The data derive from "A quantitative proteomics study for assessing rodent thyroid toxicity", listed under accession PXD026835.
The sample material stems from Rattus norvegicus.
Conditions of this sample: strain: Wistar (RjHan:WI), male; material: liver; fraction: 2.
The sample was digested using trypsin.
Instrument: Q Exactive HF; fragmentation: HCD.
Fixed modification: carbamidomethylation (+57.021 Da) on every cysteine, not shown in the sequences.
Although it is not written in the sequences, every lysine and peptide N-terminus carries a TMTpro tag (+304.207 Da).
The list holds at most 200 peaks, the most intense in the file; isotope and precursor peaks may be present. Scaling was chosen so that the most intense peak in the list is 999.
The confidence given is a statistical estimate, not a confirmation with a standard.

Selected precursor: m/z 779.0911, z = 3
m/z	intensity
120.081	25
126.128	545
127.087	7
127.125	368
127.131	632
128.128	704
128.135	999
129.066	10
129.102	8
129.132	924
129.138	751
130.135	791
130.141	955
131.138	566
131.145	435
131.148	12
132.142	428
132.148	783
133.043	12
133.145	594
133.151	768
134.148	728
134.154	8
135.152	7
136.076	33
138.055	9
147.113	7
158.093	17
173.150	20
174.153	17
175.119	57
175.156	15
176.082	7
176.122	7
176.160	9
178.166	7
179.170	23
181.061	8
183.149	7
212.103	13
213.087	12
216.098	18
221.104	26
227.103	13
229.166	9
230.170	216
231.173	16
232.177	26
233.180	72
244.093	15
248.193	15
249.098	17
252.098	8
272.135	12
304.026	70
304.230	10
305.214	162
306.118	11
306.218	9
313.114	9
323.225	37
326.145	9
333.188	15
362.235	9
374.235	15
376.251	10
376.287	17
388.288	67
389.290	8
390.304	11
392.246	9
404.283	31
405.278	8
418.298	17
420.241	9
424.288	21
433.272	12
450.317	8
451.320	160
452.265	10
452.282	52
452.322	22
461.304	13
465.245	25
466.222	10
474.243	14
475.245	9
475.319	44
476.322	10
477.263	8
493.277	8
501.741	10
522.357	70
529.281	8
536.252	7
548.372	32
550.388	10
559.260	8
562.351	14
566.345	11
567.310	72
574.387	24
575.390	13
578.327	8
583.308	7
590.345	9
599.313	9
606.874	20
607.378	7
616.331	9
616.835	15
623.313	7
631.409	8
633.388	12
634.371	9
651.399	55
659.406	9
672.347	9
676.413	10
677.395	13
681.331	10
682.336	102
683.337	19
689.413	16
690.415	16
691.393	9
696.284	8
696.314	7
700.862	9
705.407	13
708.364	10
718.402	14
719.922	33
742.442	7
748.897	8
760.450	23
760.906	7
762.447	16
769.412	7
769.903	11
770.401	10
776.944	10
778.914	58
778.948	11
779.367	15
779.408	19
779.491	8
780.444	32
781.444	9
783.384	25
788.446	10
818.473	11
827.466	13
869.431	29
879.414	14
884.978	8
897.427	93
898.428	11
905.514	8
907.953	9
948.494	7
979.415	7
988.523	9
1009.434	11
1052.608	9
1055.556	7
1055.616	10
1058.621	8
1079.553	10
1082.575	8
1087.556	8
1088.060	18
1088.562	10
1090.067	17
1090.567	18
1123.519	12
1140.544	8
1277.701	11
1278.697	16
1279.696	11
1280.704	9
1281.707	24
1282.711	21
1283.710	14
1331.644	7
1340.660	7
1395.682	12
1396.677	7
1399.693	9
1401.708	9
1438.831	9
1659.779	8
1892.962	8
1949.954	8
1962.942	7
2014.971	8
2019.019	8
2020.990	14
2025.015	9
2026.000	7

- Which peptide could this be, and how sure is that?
  - FDDTNPEKEEAK [near certain, 99%]

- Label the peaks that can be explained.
  451.320 y1 +K, 522.357 y2 +A, 651.399 y3 +E, 606.874 y5++ +KE, 1438.831 y7 +PE, 719.922 y7++, 776.944 y8++ +N, 827.466 y9++ +T, 884.978 y10++ +D, 452.282 b1 +F, 567.310 b2 +D, 682.336 b3 +D, 783.384 b4 +T, 897.427 b5 +N, 1123.519 b7 +PE, 633.388 y3-H2O, 634.371 y3-NH3, 879.414 b5-H2O, 769.412 b8-H2O++, 769.903 b8-NH3++, 424.288 a1, 869.431 a5, 659.406 internal PEK, 691.393 internal EKE, 788.446 internal PEKE, 988.523 internal PEKEEA, 120.081 Imm-F, 305.214 tag ion, 126.128 tag reporter, 127.125 tag reporter, 127.131 tag reporter, 128.128 tag reporter, 128.135 tag reporter, 129.132 tag reporter, 129.138 tag reporter, 130.135 tag reporter, 130.141 tag reporter, 131.138 tag reporter, 131.145 tag reporter, 131.148 tag reporter, 132.142 tag reporter, 132.148 tag reporter, 133.145 tag reporter, 133.151 tag reporter, 134.148 tag reporter, 134.154 tag reporter, 135.152 tag reporter, 306.218 tag ion isotope, 452.322 y1 isotope, 607.378 y5++ isotope, 683.337 b3 isotope, 770.401 b8-NH3++ isotope, 898.428 b5 isotope

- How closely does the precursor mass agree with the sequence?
  m/z calculated: 779.0914. Resulting error: -0.4 ppm.

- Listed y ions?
  y1, y2, y3, y5, y7, y8, y9 and y10.